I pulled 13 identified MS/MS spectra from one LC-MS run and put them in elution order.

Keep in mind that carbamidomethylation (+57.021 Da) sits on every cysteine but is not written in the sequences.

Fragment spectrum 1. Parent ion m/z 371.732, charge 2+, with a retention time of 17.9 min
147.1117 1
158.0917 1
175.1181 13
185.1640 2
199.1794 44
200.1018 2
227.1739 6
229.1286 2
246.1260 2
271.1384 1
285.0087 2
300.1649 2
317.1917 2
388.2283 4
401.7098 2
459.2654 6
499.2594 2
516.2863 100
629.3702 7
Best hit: LIGAAAAR
ID confidence: 0.98
Share of listed intensity explained: 96%
Assigned peaks:
m/z 158.09: y1-NH3
m/z 175.12: y1
m/z 199.18: a2
m/z 200.10: internal GAA
m/z 227.17: b2
m/z 229.13: y2-NH3
m/z 271.14: internal GAAA
m/z 300.16: y3-NH3
m/z 317.19: y3
m/z 388.23: y4
m/z 459.27: y5
m/z 499.26: y6-NH3
m/z 516.29: y6
m/z 629.37: y7

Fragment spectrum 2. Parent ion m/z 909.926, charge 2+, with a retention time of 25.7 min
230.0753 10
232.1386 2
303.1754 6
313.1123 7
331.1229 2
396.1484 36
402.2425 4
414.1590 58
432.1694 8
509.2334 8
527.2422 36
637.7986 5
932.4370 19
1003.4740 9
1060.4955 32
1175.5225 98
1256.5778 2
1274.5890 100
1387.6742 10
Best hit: DNTTIVDGAGDSAEVQAR
ID confidence: 0.90
Share of listed intensity explained: 88%
Assigned peaks:
m/z 230.08: b2
m/z 313.11: b3-H2O
m/z 331.12: b3
m/z 414.16: b4-H2O
m/z 432.17: b4
m/z 527.24: b5-H2O
m/z 637.80: y13++
m/z 932.44: y9
m/z 1003.47: y10
m/z 1060.50: y11
m/z 1175.52: y12
m/z 1256.58: y13-H2O
m/z 1274.59: y13
m/z 1387.67: y14

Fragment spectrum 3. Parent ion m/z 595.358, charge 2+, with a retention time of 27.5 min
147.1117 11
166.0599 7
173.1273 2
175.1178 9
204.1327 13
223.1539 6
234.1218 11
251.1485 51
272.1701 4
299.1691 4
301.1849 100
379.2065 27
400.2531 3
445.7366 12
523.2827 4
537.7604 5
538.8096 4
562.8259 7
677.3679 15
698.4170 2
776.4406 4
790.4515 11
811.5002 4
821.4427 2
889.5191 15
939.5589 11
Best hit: LHQIGQIVPGK
ID confidence: 0.99
Share of listed intensity explained: 81%
Assigned peaks:
m/z 147.11: y1
m/z 204.13: y2
m/z 223.15: a2
m/z 251.15: b2
m/z 299.17: internal QIG
m/z 301.18: y3
m/z 379.21: b3
m/z 400.25: y4
m/z 538.81: y10++
m/z 677.37: b6
m/z 698.42: y7
m/z 790.45: b7
m/z 811.50: y8
m/z 889.52: b8
m/z 939.56: y9

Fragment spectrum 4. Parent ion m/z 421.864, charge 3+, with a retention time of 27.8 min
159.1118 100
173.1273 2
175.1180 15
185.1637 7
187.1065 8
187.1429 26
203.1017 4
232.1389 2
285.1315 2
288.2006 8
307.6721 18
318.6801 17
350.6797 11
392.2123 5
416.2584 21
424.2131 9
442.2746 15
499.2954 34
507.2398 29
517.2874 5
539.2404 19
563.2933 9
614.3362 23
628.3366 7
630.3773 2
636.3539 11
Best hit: SVDDFHM(+15.99)ALGR
ID confidence: 0.99
Share of listed intensity explained: 71%
Assigned peaks:
m/z 159.11: a2
m/z 175.12: y1
m/z 187.11: b2
m/z 232.14: y2
m/z 285.13: internal FH
m/z 318.68: y6-CH4SO++
m/z 350.68: y6++
m/z 392.21: y7-CH4SO++
m/z 416.26: y4
m/z 424.21: y7++
m/z 499.30: y5-CH4SO
m/z 507.24: y9-CH4SO++
m/z 539.24: y9++
m/z 563.29: y5
m/z 636.35: y6-CH4SO

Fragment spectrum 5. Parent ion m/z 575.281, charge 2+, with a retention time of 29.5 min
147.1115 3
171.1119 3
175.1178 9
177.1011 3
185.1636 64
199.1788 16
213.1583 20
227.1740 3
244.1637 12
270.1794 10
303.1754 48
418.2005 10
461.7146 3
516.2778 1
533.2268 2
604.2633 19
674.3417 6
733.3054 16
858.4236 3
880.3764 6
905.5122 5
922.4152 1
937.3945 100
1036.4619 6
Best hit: IVGFEADDQR
ID confidence: 0.99
Share of listed intensity explained: 84%
Assigned peaks:
m/z 175.12: y1
m/z 185.16: a2
m/z 213.16: b2
m/z 270.18: b3
m/z 303.18: y2
m/z 418.20: y3
m/z 533.23: y4
m/z 604.26: y5
m/z 733.31: y6
m/z 880.38: y7
m/z 937.39: y8
m/z 1036.46: y9

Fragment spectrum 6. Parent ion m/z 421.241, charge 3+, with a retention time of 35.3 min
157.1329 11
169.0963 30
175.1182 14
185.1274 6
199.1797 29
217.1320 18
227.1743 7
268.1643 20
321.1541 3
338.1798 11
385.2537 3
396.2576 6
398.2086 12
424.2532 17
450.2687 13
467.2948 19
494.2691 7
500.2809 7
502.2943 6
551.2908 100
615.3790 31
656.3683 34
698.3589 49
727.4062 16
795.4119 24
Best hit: AKPAVPFGGVYR
ID confidence: 0.99
Share of listed intensity explained: 63%
Assigned peaks:
m/z 169.10: internal PA
m/z 175.12: y1
m/z 268.16: internal PAV
m/z 321.15: y2-NH3
m/z 338.18: y2
m/z 396.26: internal KPAV
m/z 398.21: y7++
m/z 450.27: b5-NH3
m/z 467.29: b5
m/z 494.27: y4
m/z 551.29: y5
m/z 698.36: y6
m/z 795.41: y7
Probably mixed in: LAGVDLPR, 2+, precursor 420.75. Ions: b2 185.13, y3 385.25, y4 500.28, y6 656.37, y7 727.41

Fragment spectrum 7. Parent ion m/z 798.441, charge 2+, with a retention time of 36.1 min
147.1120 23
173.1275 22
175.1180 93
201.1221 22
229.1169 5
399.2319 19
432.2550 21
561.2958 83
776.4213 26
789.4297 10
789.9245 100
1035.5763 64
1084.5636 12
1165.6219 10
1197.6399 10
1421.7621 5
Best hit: RLELPLTPDEKER
ID confidence: 0.90
Share of listed intensity explained: 79%
Assigned peaks:
m/z 175.12: y1
m/z 399.23: b3
m/z 432.26: y3
m/z 561.30: y4
m/z 789.43: p-H2O++
m/z 789.92: p-NH3++
m/z 1035.58: b9
m/z 1084.56: y9
m/z 1197.64: y10
m/z 1421.76: b12

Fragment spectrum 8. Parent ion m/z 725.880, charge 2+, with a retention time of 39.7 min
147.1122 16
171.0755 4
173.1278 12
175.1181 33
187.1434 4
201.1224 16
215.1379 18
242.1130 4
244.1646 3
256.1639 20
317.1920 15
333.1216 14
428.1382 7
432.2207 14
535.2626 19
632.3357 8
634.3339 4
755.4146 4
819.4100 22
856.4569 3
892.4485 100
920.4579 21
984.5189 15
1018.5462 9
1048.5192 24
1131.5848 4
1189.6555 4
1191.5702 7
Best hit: VGVFGATGQVGGVM(+15.99)R
ID confidence: 0.99
Share of listed intensity explained: 42%
Assigned peaks:
m/z 175.12: y1
m/z 256.16: b3
m/z 535.26: y5
m/z 632.34: b7
m/z 634.33: y6
m/z 755.41: y8-CH4SO
m/z 819.41: y8
m/z 856.46: y9-CH4SO
m/z 920.46: y9
m/z 984.52: y11-CH4SO
m/z 1048.52: y11
m/z 1131.58: y12-CH4SO

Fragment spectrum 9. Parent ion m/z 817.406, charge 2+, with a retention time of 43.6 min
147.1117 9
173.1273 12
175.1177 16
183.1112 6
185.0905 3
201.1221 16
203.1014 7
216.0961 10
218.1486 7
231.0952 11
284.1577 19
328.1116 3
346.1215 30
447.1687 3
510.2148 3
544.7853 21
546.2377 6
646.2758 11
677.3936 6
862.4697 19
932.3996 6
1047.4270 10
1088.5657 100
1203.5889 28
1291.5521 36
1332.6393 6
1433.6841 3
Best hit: VTTEDPEGQFQALAK
ID confidence: 0.99
Share of listed intensity explained: 77%
Assigned peaks:
m/z 147.11: y1
m/z 173.13: a2
m/z 183.11: b2-H2O
m/z 185.09: internal TT-H2O
m/z 201.12: b2
m/z 203.10: internal TT
m/z 218.15: y2
m/z 231.10: internal TE
m/z 284.16: b3-H2O
m/z 328.11: internal TED-H2O
m/z 346.12: internal TED
m/z 447.17: internal TTED
m/z 544.79: y10++
m/z 546.24: b5
m/z 677.39: y6
m/z 862.47: y8
m/z 1088.57: y10
m/z 1203.59: y11
m/z 1332.64: y12
m/z 1433.68: y13

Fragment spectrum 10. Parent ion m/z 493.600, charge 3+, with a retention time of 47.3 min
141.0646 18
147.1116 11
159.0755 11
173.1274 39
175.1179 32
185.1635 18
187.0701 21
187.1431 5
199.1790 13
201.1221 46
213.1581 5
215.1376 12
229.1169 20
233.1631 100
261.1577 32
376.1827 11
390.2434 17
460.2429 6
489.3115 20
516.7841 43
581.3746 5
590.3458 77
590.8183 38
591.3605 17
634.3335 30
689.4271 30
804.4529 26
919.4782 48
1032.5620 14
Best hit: ADIFLDDVTVSRK
ID confidence: 0.99
Share of listed intensity explained: 34%
Assigned peaks:
m/z 147.11: y1
m/z 159.08: a2
m/z 187.07: b2
m/z 376.18: internal DIF
m/z 390.24: y3
m/z 460.24: y8++
m/z 489.31: y4
m/z 516.78: y9++
m/z 689.43: y6
m/z 804.45: y7
m/z 919.48: y8
m/z 1032.56: y9

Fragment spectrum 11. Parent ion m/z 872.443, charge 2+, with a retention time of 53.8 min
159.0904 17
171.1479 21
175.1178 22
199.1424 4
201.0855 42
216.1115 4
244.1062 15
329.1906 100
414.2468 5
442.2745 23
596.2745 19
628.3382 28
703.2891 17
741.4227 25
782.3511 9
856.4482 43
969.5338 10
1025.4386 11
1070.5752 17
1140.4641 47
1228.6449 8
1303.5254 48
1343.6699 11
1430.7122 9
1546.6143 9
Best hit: AELSDGTTIDLGEIPGR
ID confidence: 0.99
Share of listed intensity explained: 60%
Assigned peaks:
m/z 175.12: y1
m/z 201.09: b2
m/z 329.19: y3
m/z 442.27: y4
m/z 628.34: y6
m/z 741.42: y7
m/z 856.45: y8
m/z 969.53: y9
m/z 1070.58: y10
m/z 1228.64: y12
m/z 1343.67: y13
m/z 1430.71: y14
Probably mixed in: VVGWYDNEWGYSNR, 2+, precursor 872.89. Ions: b2 199.14, y5 596.27, y6 782.35, y8 1025.44, y9 1140.46, y10 1303.53

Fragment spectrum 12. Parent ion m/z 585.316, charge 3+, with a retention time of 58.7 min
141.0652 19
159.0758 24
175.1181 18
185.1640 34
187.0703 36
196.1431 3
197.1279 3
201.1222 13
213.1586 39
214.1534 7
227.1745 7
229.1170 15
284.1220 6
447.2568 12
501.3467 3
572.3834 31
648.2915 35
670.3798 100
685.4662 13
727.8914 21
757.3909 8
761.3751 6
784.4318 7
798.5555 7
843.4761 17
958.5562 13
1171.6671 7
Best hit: GELDPADEELLAVVRK
ID confidence: 0.99
Share of listed intensity explained: 58%
Assigned peaks:
m/z 159.08: a2
m/z 187.07: b2
m/z 201.12: internal LD-CO
m/z 227.17: internal LL
m/z 229.12: internal LD
m/z 284.12: internal DPA
m/z 501.35: y4
m/z 572.38: y5
m/z 670.38: y12++
m/z 685.47: y6
m/z 727.89: y13++
m/z 784.43: y14++
m/z 798.56: y7
m/z 1171.67: y10

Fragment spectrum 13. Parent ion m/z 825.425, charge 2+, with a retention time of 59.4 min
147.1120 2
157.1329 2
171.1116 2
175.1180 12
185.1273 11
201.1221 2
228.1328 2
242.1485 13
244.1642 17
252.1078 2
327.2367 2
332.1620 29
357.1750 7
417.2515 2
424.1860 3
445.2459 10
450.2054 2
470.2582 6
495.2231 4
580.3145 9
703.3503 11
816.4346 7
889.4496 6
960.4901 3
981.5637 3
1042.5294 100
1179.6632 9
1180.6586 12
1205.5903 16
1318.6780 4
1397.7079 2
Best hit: LAM(+15.99)LYPEIPAMQTR
ID confidence: 0.99
Share of listed intensity explained: 68%
Assigned peaks:
m/z 157.13: a2
m/z 175.12: y1
m/z 185.13: b2
m/z 332.16: b3
m/z 417.25: a4
m/z 424.19: internal M(+15.99)LY
m/z 445.25: b4
m/z 495.22: internal AM(+15.99)LY
m/z 703.35: y6
m/z 816.43: y7
m/z 1042.53: y9
m/z 1205.59: y10
m/z 1318.68: y11

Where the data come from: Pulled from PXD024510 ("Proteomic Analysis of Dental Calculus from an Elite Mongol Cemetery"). Shotgun palaeoproteomics of ancient human dental calculus from Mongol-era elite individuals in permafrost burials was used to detect dietary proteins, especially milk proteins from yak, horse, cattle and sheep/goat. Calculus from 11 adult individuals was analysed, one run per individual, with no experimental groups. Recorded for this sample: organism: Homo sapiens; material: dental calculus (archaeological); extract: SP3 protein extraction, trypsin digest. The digesting enzyme was trypsin.